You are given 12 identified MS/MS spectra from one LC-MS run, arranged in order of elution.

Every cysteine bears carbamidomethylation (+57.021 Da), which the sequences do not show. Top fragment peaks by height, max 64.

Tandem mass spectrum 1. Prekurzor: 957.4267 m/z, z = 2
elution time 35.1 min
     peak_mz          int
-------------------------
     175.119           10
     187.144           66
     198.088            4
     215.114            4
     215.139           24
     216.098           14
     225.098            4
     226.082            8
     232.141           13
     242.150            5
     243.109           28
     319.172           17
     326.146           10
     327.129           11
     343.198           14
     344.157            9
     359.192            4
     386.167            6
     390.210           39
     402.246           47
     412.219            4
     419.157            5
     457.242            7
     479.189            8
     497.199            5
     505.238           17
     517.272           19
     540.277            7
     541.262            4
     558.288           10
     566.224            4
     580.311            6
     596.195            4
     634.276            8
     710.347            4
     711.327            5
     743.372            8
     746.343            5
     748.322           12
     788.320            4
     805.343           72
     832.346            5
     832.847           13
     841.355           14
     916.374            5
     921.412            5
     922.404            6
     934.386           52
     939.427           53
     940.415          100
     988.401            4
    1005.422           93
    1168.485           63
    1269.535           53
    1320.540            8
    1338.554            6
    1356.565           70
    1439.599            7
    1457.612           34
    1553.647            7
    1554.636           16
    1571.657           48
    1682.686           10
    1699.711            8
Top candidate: TLQNTSTYAEGNEDASGR (confidence 0.99)
Monoisotopic mass: 1912.8399 Da
Matched intensity: 71%
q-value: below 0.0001
Ion assignments:
| m/z | ion |
|---|---|
| 175.119 | y1 |
| 187.144 | a2 |
| 198.088 | internal-NT-18 |
| 215.114 | y2-17 |
| 215.139 | b2 |
| 216.098 | internal-NT |
| 232.141 | y2 |
| 242.150 | internal-LQ |
| 243.109 | internal-QN |
| 319.172 | y3 |
| 326.146 | internal-QNT-18 |
| 343.198 | b3 |
| 344.157 | internal-QNT |
| 390.210 | y4 |
| 457.242 | b4 |
| 505.238 | y5 |
| 540.277 | b5-18 |
| 541.262 | b5-17 |
| 558.288 | b5 |
| 634.276 | y6 |
| 748.322 | y7 |
| 788.320 | y8-17 |
| 805.343 | y8 |
| 841.355 | y16-18^2+ |
| 916.374 | y9-18 |
| 934.386 | y9 |
| 988.401 | y10-17 |
| 1005.422 | y10 |
| 1168.485 | y11 |
| 1269.535 | y12 |
| 1338.554 | y13-18 |
| 1356.565 | y13 |
| 1439.599 | y14-18 |
| 1457.612 | y14 |
| 1553.647 | y15-18 |
| 1554.636 | y15-17 |
| 1571.657 | y15 |
| 1699.711 | y16 |

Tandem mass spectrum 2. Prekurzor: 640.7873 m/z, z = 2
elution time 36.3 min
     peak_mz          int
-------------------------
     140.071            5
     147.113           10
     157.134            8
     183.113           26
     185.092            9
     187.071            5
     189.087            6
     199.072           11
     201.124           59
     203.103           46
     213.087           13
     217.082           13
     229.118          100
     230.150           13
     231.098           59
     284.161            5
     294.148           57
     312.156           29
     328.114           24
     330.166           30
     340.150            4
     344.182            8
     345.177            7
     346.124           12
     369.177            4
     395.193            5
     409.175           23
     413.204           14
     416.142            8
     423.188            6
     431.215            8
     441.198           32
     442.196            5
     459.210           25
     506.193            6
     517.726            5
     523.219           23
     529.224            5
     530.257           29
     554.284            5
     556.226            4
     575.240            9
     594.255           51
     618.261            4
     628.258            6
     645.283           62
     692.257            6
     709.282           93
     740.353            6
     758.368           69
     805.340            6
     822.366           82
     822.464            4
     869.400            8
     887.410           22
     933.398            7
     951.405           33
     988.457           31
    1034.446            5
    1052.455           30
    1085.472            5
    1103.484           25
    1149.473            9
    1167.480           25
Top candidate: LDTELDANDM[Oxidation]K (confidence 0.99)
Monoisotopic mass: 1279.5602 Da
Matched intensity: 91%
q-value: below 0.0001
Ion assignments:
| m/z | ion |
|---|---|
| 147.113 | y1 |
| 187.071 | internal-DA |
| 189.087 | internal-DT-28 |
| 199.072 | internal-DT-18 |
| 201.124 | a2 |
| 203.103 | internal-TE-28 |
| 213.087 | internal-TE-18 |
| 217.082 | internal-DT |
| 229.118 | b2 |
| 230.150 | y2-64 |
| 231.098 | internal-TE |
| 294.148 | y2 |
| 312.156 | b3-18 |
| 328.114 | internal-DTE-18 |
| 330.166 | b3 |
| 344.182 | internal-TEL |
| 345.177 | y3-64 |
| 346.124 | internal-DTE |
| 409.175 | y3 |
| 416.142 | internal-DAND |
| 431.215 | a4 |
| 441.198 | b4-18 |
| 459.210 | b4 |
| 506.193 | y4-17 |
| 517.726 | y9-18^2+ |
| 523.219 | y4 |
| 530.257 | y5-64 |
| 554.284 | b5-18 |
| 575.240 | y10-18^2+ |
| 594.255 | y5 |
| 645.283 | y6-64 |
| 692.257 | y6-17 |
| 709.282 | y6 |
| 740.353 | b7-18 |
| 758.368 | y7-64 |
| 805.340 | y7-17 |
| 822.366 | y7 |
| 887.410 | y8-64 |
| 933.398 | y8-18 |
| 951.405 | y8 |
| 988.457 | y9-64 |
| 1034.446 | y9-18 |
| 1052.455 | y9 |
| 1103.484 | y10-64 |
| 1149.473 | y10-18 |
| 1167.480 | y10 |

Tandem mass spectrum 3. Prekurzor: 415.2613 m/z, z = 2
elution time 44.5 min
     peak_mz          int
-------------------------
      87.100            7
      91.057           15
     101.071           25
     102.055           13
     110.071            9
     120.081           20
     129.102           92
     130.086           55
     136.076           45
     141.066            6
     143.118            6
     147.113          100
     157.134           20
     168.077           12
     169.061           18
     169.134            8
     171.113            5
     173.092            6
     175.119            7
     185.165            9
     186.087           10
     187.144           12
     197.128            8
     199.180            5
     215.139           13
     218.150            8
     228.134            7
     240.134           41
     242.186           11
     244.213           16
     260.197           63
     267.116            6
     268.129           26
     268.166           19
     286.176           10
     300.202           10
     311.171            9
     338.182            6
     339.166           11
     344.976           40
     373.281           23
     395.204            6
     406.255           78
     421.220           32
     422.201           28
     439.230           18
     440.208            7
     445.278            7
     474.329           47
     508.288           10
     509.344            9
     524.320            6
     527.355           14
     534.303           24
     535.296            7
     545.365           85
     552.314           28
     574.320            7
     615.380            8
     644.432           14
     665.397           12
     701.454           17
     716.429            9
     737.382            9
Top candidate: QGVATILK (confidence 0.99)
Monoisotopic mass: 828.5069 Da
Matched intensity: 65%
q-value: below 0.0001
Protein's organism: Entamoeba histolytica
Ion assignments:
| m/z | ion |
|---|---|
| 101.071 | a1 |
| 129.102 | y1-18 |
| 130.086 | y1-17 |
| 143.118 | internal-VA-28 |
| 147.113 | y1 |
| 168.077 | b2-18 |
| 169.061 | b2-17 |
| 171.113 | internal-VA |
| 173.092 | internal-AT |
| 186.087 | b2 |
| 187.144 | internal-TI-28 |
| 197.128 | internal-TI-18 |
| 215.139 | internal-TI |
| 228.134 | internal-GVA |
| 242.186 | y2-18 |
| 260.197 | y2 |
| 268.129 | b3-17 |
| 268.166 | internal-ATI-18 |
| 286.176 | internal-ATI |
| 338.182 | b4-18 |
| 339.166 | b4-17 |
| 373.281 | y3 |
| 406.255 | prec-18^2+ |
| 439.230 | b5-18 |
| 474.329 | y4 |
| 527.355 | y5-18 |
| 545.365 | y5 |
| 552.314 | b6-18 |
| 644.432 | y6 |
| 665.397 | b7-18 |
| 701.454 | y7 |
Likely co-fragmented peptide: ALKPVYENLAK (3+), giving y2 218.150, y4 445.278, b5 509.344, y5 574.320, y6 737.382

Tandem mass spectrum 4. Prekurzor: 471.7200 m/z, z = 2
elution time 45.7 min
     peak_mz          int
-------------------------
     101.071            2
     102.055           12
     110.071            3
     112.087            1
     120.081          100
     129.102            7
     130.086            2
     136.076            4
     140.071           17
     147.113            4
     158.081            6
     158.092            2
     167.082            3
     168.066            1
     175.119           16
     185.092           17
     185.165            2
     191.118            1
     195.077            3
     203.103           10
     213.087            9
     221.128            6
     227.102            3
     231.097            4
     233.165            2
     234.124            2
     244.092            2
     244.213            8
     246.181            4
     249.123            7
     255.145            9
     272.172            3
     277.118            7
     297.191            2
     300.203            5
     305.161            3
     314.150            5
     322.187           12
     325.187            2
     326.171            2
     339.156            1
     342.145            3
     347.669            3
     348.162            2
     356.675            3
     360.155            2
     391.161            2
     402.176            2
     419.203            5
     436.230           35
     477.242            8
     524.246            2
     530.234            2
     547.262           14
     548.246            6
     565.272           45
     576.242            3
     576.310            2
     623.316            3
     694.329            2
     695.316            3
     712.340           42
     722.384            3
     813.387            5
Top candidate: ETFENFR (confidence 0.99)
Monoisotopic mass: 941.4243 Da
Matched intensity: 71%
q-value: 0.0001
Protein's organism: Entamoeba histolytica
Ion assignments:
| m/z | ion |
|---|---|
| 102.055 | a1 |
| 112.087 | imm. R-17 |
| 120.081 | imm. F |
| 158.092 | y1-17 |
| 175.119 | y1 |
| 203.103 | a2 |
| 213.087 | b2-18 |
| 221.128 | internal-TF-28 |
| 231.097 | b2 |
| 244.092 | internal-EN |
| 249.123 | internal-TF |
| 277.118 | internal-FE |
| 305.161 | y2-17 |
| 322.187 | y2 |
| 347.669 | y5-18^2+ |
| 348.162 | y5-17^2+ |
| 356.675 | y5^2+ |
| 360.155 | b3-18 |
| 391.161 | internal-FEN |
| 419.203 | y3-17 |
| 436.230 | y3 |
| 547.262 | y4-18 |
| 548.246 | y4-17 |
| 565.272 | y4 |
| 694.329 | y5-18 |
| 695.316 | y5-17 |
| 712.340 | y5 |
| 813.387 | y6 |
Likely co-fragmented peptide: GSIHEVVLVGGSTR (3+), giving y5 477.242, b5 524.246, y6 576.310, b6 623.316, b7 722.384

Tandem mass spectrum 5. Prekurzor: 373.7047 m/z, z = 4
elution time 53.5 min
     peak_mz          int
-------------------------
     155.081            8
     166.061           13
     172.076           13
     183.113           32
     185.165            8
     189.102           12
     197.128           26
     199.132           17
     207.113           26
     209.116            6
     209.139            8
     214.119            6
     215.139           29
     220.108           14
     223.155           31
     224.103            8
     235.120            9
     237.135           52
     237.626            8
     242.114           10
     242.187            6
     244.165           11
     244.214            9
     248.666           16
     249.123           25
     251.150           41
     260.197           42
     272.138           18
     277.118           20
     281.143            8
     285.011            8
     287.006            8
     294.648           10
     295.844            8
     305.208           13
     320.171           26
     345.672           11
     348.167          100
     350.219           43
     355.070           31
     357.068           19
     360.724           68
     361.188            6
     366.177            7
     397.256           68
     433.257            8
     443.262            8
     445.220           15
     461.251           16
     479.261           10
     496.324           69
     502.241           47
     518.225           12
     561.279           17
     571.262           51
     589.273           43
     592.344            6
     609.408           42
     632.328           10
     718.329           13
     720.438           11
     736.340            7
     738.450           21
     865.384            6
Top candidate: EVHPGSFEIVHIK (confidence 0.99)
Monoisotopic mass: 1490.7882 Da
Matched intensity: 65%
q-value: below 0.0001
Ion assignments:
| m/z | ion |
|---|---|
| 155.081 | internal-PG |
| 199.132 | y3^2+ |
| 209.139 | internal-VH-28 |
| 223.155 | internal-HI-28 |
| 224.103 | internal-PGS-18 |
| 235.120 | internal-HP |
| 237.135 | internal-VH |
| 242.114 | internal-PGS |
| 242.187 | y2-18 |
| 248.666 | y4^2+ |
| 249.123 | internal-FE-28 |
| 251.150 | internal-HI |
| 260.197 | y2 |
| 277.118 | internal-FE |
| 295.844 | y7^3+ |
| 305.208 | y5^2+ |
| 348.167 | b3-18 |
| 350.219 | internal-IVH |
| 360.724 | y6-18^2+ |
| 366.177 | b3 |
| 397.256 | y3 |
| 443.262 | y7^2+ |
| 445.220 | b4-18 |
| 479.261 | internal-EIVH |
| 496.324 | y4 |
| 502.241 | b5-18 |
| 518.225 | internal-PGSFE |
| 589.273 | b6-18 |
| 609.408 | y5 |
| 720.438 | y6-18 |
| 736.340 | b7-18 |
| 738.450 | y6 |
| 865.384 | b8-18 |

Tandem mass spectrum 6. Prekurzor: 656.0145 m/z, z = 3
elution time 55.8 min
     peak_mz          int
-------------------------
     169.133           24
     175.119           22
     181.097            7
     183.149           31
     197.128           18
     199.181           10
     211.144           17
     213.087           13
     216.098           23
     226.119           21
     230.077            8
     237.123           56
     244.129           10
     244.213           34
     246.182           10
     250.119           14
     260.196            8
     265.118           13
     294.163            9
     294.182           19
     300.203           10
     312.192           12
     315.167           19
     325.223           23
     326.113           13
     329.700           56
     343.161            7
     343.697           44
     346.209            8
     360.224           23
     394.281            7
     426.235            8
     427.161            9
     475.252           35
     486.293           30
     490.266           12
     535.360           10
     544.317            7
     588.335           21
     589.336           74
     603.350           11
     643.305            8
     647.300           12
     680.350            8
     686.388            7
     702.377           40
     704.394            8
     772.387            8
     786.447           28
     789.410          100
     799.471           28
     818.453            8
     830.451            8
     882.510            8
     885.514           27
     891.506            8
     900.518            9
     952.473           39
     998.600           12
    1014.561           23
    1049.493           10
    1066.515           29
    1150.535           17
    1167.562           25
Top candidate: TYKPVPITNYSNLDNVK (confidence 0.99)
Monoisotopic mass: 1965.0207 Da
Matched intensity: 65%
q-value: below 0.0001
Protein's organism: Entamoeba histolytica
Ion assignments:
| m/z | ion |
|---|---|
| 169.133 | internal-PV-28 |
| 183.149 | internal-PI-28 |
| 197.128 | internal-PV |
| 211.144 | internal-PI |
| 216.098 | internal-TN |
| 230.077 | internal-DN |
| 237.123 | a2 |
| 246.182 | y2 |
| 265.118 | b2 |
| 294.182 | internal-PVP |
| 312.192 | internal-PIT |
| 325.223 | internal-KPV |
| 343.161 | internal-NLD |
| 343.697 | b6^2+ |
| 360.224 | y3 |
| 426.235 | internal-PITN |
| 475.252 | y4 |
| 490.266 | b4 |
| 588.335 | y5 |
| 589.336 | b5 |
| 680.350 | y12-18^2+ |
| 686.388 | b6 |
| 702.377 | y6 |
| 772.387 | y7-17 |
| 789.410 | y7 |
| 799.471 | b7 |
| 882.510 | b8-18 |
| 900.518 | b8 |
| 952.473 | y8 |
| 1014.561 | b9 |
| 1049.493 | y9-17 |
| 1066.515 | y9 |
| 1150.535 | y10-17 |
| 1167.562 | y10 |
Likely co-fragmented peptide: ATAALVNAAALAQK (2+), giving b3 244.129, b4 315.167, y3 346.209, y8 786.447, y9 885.514, y10 998.600

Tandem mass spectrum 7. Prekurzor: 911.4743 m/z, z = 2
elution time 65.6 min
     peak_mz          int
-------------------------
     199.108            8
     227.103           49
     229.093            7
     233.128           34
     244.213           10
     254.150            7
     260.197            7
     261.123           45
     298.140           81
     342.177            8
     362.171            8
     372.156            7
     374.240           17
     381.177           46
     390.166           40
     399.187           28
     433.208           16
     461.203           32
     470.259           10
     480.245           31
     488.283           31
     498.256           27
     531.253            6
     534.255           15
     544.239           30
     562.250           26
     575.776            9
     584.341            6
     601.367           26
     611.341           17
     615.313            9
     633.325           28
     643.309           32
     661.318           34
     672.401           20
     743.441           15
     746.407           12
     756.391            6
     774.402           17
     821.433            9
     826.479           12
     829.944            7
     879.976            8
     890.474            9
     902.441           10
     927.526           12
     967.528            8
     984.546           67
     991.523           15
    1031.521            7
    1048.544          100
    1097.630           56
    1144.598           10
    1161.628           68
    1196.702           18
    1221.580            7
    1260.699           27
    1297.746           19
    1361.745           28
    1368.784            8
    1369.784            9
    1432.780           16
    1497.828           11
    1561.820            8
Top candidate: YPEATVIGTM[Oxidation]AALNNIK (confidence 0.99)
Monoisotopic mass: 1820.9342 Da
Matched intensity: 89%
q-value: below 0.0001
Protein's organism: Entamoeba histolytica
Ion assignments:
| m/z | ion |
|---|---|
| 199.108 | internal-PE-28 |
| 227.103 | internal-PE |
| 229.093 | internal-NN |
| 233.128 | a2 |
| 260.197 | y2 |
| 261.123 | b2 |
| 298.140 | internal-PEA |
| 342.177 | internal-LNN |
| 362.171 | a3 |
| 372.156 | b3-18 |
| 374.240 | y3 |
| 390.166 | b3 |
| 399.187 | internal-PEAT |
| 433.208 | a4 |
| 461.203 | b4 |
| 488.283 | y4 |
| 498.256 | internal-PEATV |
| 534.255 | a5 |
| 544.239 | b5-18 |
| 562.250 | b5 |
| 584.341 | y5-17 |
| 601.367 | y5 |
| 611.341 | internal-PEATVI |
| 633.325 | a6 |
| 643.309 | b6-18 |
| 661.318 | b6 |
| 672.401 | y6 |
| 743.441 | y7 |
| 746.407 | a7 |
| 756.391 | b7-18 |
| 774.402 | b7 |
| 821.433 | y16-17^2+ |
| 826.479 | y8-64 |
| 829.944 | y16^2+ |
| 890.474 | y8 |
| 927.526 | y9-64 |
| 984.546 | y10-64 |
| 991.523 | y9 |
| 1031.521 | y10-17 |
| 1048.544 | y10 |
| 1097.630 | y11-64 |
| 1144.598 | y11-17 |
| 1161.628 | y11 |
| 1196.702 | y12-64 |
| 1221.580 | b12 |
| 1260.699 | y12 |
| 1297.746 | y13-64 |
| 1361.745 | y13 |
| 1368.784 | y14-64 |
| 1369.784 | y14-64 M+1 |
| 1432.780 | y14 |
| 1497.828 | y15-64 |
| 1561.820 | y15 |

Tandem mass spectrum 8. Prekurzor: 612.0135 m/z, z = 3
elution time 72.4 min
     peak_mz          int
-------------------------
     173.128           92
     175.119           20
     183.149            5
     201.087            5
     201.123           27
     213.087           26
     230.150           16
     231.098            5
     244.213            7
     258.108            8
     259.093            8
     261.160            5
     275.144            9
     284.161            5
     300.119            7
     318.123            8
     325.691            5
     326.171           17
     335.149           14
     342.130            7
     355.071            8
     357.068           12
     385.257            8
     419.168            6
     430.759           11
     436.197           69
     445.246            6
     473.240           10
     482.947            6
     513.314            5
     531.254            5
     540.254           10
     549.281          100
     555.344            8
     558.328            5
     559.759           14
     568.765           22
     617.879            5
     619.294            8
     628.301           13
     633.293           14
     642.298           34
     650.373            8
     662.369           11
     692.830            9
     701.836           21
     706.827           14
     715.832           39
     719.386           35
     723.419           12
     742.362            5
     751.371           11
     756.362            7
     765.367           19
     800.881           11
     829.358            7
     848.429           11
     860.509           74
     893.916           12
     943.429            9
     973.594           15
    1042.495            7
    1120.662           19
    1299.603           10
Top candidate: SITSPDIFLPIHQPIR (confidence 0.99)
Monoisotopic mass: 1833.0149 Da
Matched intensity: 32%
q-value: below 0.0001
Protein's organism: Entamoeba histolytica
Ion assignments:
| m/z | ion |
|---|---|
| 173.128 | a2 |
| 175.119 | y1 |
| 201.123 | b2 |
| 284.161 | b3-18 |
| 300.119 | internal-SPD |
| 325.691 | y5^2+ |
| 326.171 | internal-PDI |
| 385.257 | y3 |
| 430.759 | y7^2+ |
| 473.240 | internal-PDIF |
| 513.314 | y4 |
| 650.373 | y5 |
| 723.419 | y12^2+ |
| 860.509 | y7 |
| 973.594 | y8 |
| 1120.662 | y9 |
Likely co-fragmented peptide: EETKPEDIHGFFVAEGILTCR (4+), giving b2 259.093, y2 335.149, y3 436.197, y4 549.281, y5 662.369, y6 719.386, b7 829.358, y7 848.429

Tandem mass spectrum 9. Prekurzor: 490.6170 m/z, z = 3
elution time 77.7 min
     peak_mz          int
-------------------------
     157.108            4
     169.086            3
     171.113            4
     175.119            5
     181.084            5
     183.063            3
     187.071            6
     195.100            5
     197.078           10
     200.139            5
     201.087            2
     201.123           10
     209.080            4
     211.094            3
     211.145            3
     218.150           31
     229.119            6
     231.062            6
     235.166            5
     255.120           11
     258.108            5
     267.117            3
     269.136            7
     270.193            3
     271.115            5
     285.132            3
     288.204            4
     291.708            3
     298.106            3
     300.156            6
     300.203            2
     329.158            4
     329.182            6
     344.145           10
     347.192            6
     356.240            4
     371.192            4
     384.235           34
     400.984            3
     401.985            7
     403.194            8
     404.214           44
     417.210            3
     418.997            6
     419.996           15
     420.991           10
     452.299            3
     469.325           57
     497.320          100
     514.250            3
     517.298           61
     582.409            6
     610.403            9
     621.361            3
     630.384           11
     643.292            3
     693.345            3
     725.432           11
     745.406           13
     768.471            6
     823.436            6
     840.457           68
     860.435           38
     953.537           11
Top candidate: RLNIIDDILGEAK (confidence 0.99)
Monoisotopic mass: 1468.8249 Da
Matched intensity: 78%
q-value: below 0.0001
Protein's organism: Entamoeba histolytica
Ion assignments:
| m/z | ion |
|---|---|
| 171.113 | internal-LG |
| 187.071 | internal-GE |
| 200.139 | y2-18 |
| 201.087 | internal-EA |
| 201.123 | y2-17 |
| 218.150 | y2 |
| 229.119 | internal-ID |
| 231.062 | internal-DD |
| 258.108 | internal-GEA |
| 270.193 | b2 |
| 300.156 | internal-LGE |
| 329.182 | y3-18 |
| 344.145 | internal-IDD |
| 347.192 | y3 |
| 356.240 | a3 |
| 371.192 | internal-LGEA |
| 384.235 | b3 |
| 404.214 | y4 |
| 469.325 | a4 |
| 497.320 | b4 |
| 517.298 | y5 |
| 582.409 | a5 |
| 610.403 | b5 |
| 630.384 | y6 |
| 725.432 | b6 |
| 745.406 | y7 |
| 823.436 | b7-17 |
| 840.457 | b7 |
| 860.435 | y8 |
| 953.537 | b8 |

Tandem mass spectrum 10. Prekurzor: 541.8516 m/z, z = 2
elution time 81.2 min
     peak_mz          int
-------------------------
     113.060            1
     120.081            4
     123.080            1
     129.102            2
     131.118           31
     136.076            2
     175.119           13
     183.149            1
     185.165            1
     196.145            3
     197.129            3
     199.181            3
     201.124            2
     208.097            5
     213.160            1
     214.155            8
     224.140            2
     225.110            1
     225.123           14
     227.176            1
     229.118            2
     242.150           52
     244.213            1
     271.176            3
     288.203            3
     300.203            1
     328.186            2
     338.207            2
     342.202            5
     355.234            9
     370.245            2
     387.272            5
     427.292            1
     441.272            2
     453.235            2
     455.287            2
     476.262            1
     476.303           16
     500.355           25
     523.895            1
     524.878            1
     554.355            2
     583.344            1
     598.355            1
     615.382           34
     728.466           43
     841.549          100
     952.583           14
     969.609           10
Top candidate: IQLIDIVLR (confidence 0.99)
Monoisotopic mass: 1081.6859 Da
Matched intensity: 85%
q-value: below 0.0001
Ion assignments:
| m/z | ion |
|---|---|
| 175.119 | y1 |
| 185.165 | internal-IV-28 |
| 199.181 | internal-LI-28 |
| 201.124 | internal-ID-28 |
| 213.160 | internal-IV |
| 214.155 | a2 |
| 224.140 | b2-18 |
| 225.123 | b2-17 |
| 227.176 | internal-LI |
| 229.118 | internal-ID |
| 242.150 | b2 |
| 271.176 | y2-17 |
| 288.203 | y2 |
| 328.186 | internal-DIV |
| 338.207 | b3-17 |
| 342.202 | internal-LID |
| 355.234 | b3 |
| 370.245 | y3-17 |
| 387.272 | y3 |
| 441.272 | internal-IDIV |
| 455.287 | internal-LIDI |
| 476.303 | y8-18^2+ |
| 500.355 | y4 |
| 583.344 | b5 |
| 598.355 | y5-17 |
| 615.382 | y5 |
| 728.466 | y6 |
| 841.549 | y7 |
| 952.583 | y8-17 |
| 969.609 | y8 |

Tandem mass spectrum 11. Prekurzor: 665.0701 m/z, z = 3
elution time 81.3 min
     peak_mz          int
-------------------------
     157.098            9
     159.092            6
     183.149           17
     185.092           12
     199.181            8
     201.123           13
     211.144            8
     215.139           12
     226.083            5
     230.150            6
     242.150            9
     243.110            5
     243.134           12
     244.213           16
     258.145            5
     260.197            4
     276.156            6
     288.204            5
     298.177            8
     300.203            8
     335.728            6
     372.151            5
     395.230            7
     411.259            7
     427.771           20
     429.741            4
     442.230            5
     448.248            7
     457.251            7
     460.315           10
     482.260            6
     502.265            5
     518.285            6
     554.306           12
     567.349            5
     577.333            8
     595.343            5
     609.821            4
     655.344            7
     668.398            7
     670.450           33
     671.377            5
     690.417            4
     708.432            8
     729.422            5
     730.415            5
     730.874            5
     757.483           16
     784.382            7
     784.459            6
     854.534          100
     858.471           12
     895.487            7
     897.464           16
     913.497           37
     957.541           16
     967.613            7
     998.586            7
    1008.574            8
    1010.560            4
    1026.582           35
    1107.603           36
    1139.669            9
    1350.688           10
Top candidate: IETKPLSSGIIPSPLSLLK (confidence 0.90)
Monoisotopic mass: 1992.1871 Da
Matched intensity: 62%
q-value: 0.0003
Protein's organism: Entamoeba histolytica
Ion assignments:
| m/z | ion |
|---|---|
| 157.098 | internal-PS-28 |
| 183.149 | internal-PL-28 |
| 185.092 | internal-PS |
| 201.123 | internal-LS |
| 211.144 | internal-PL |
| 215.139 | a2 |
| 230.150 | internal-TK |
| 243.134 | b2 |
| 258.145 | internal-SGI |
| 260.197 | y2 |
| 298.177 | internal-PLS |
| 335.728 | y6^2+ |
| 395.230 | internal-IPSP |
| 411.259 | internal-IIPS |
| 427.771 | y8^2+ |
| 442.230 | internal-PLSSG |
| 448.248 | b9-18^2+ |
| 457.251 | b9^2+ |
| 460.315 | y4 |
| 482.260 | internal-PSPLS |
| 595.343 | internal-PSPLSL |
| 670.450 | y6 |
| 757.483 | y7 |
| 854.534 | y8 |
| 895.487 | b9-18 |
| 913.497 | b9 |
| 967.613 | y9 |
| 998.586 | a10 |
| 1008.574 | b10-18 |
| 1026.582 | b10 |
| 1139.669 | b11 |

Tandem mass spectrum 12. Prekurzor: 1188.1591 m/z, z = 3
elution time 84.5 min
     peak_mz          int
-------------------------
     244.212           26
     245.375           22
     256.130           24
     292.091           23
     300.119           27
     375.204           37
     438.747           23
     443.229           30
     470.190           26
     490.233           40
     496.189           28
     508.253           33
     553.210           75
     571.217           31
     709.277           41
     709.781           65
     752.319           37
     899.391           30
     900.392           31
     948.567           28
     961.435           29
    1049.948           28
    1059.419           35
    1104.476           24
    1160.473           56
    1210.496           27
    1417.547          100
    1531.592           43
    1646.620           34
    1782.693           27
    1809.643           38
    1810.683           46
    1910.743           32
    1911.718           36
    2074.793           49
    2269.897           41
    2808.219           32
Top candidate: CTAPTGFSPSDTAPVYTYDNPCTCFEDFADR (confidence 0.90)
Monoisotopic mass: 3561.4435 Da
Matched intensity: 49%
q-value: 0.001
Protein's organism: Entamoeba histolytica
Ion assignments:
| m/z | ion |
|---|---|
| 256.130 | internal-PTG |
| 300.119 | internal-PSD |
| 490.233 | y4-18 |
| 508.253 | y4 |
| 709.277 | y11^2+ |
| 709.781 | y11^2+ M+1 |
| 752.319 | y6 |
| 899.391 | y7 |
| 900.392 | y7 M+1 |
| 1059.419 | y8 |
| 1160.473 | y9 |
| 1417.547 | y11 |
| 1531.592 | y12 |
| 1646.620 | y13 |
| 1910.743 | y15 |
| 2269.897 | y18 |

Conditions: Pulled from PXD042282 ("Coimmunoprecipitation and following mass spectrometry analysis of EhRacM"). The sample under study is from Entamoeba histolytica HM-1:IMSS. Sample conditions: strain: HM-1:IMSS; material: trophozoites; genotype: HA-EhRacM overexpression; treatment: DSP crosslinking; medium: BIS medium; extract: anti-HA co-immunoprecipitation eluate. Protease: trypsin. The measurements were made on Orbitrap Fusion Lumos.